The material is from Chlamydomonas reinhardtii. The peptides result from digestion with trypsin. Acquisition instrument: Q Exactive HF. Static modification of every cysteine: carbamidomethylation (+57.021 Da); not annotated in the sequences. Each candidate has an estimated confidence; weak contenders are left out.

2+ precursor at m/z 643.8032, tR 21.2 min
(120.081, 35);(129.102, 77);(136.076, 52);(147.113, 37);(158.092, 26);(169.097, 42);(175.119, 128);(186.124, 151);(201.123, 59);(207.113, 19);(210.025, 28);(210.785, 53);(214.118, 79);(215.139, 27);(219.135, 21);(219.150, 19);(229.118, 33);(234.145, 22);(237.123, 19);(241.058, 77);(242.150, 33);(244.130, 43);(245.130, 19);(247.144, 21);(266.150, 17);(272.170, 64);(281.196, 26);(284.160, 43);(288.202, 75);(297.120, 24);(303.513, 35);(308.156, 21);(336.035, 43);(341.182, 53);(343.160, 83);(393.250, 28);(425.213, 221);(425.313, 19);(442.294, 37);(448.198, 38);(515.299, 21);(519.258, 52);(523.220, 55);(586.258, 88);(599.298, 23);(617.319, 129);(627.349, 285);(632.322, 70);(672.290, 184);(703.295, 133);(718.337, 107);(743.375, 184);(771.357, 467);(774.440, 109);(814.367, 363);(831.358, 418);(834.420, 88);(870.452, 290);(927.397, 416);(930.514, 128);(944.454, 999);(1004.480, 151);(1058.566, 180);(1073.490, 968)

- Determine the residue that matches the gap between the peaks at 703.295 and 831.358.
  The peaks are 128.063 apart, matching glutamine (Q) with residue mass 128.059.

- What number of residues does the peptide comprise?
  Residues: 10.

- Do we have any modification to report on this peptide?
  Negative.

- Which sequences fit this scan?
  NVELQYDSYR (confidence 0.99)

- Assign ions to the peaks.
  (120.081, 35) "?";(129.102, 77) "?";(136.076, 52) "immonium Y";(147.113, 37) "?";(158.092, 26) "y1-NH3";(169.097, 42) "?";(175.119, 128) "y1";(186.124, 151) "a2";(201.123, 59) "int(VE-CO)";(207.113, 19) "?";(210.025, 28) "?";(210.785, 53) "?";(214.118, 79) "b2";(215.139, 27) "?";(219.135, 21) "?";(219.150, 19) "?";(229.118, 33) "int(VE)";(234.145, 22) "?";(237.123, 19) "?";(241.058, 77) "?";(242.150, 33) "int(LQ)";(244.130, 43) "?";(245.130, 19) "?";(247.144, 21) "?";(266.150, 17) "?";(272.170, 64) "?";(281.196, 26) "?";(284.160, 43) "?";(288.202, 75) "?";(297.120, 24) "?";(303.513, 35) "?";(308.156, 21) "?";(336.035, 43) "?";(341.182, 53) "?";(343.160, 83) "b3";(393.250, 28) "?";(425.213, 221) "y3";(425.313, 19) "?";(442.294, 37) "?";(448.198, 38) "?";(515.299, 21) "?";(519.258, 52) "?";(523.220, 55) "y4-NH3";(586.258, 88) "?";(599.298, 23) "?";(617.319, 129) "?";(627.349, 285) "?";(632.322, 70) "?";(672.290, 184) "?";(703.295, 133) "y5";(718.337, 107) "?";(743.375, 184) "?";(771.357, 467) "?";(774.440, 109) "?";(814.367, 363) "?";(831.358, 418) "y6";(834.420, 88) "?";(870.452, 290) "?";(927.397, 416) "?";(930.514, 128) "?";(944.454, 999) "y7";(1004.480, 151) "?";(1058.566, 180) "?";(1073.490, 968) "y8"

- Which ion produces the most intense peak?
  At m/z 944.454: y7, corresponding to the last 7 residues (LQYDSYR), charge 1+.

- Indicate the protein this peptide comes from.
  Uncharacterized protein (CHLRE_09g414200v5, A8J4X1), residues 116 to 125.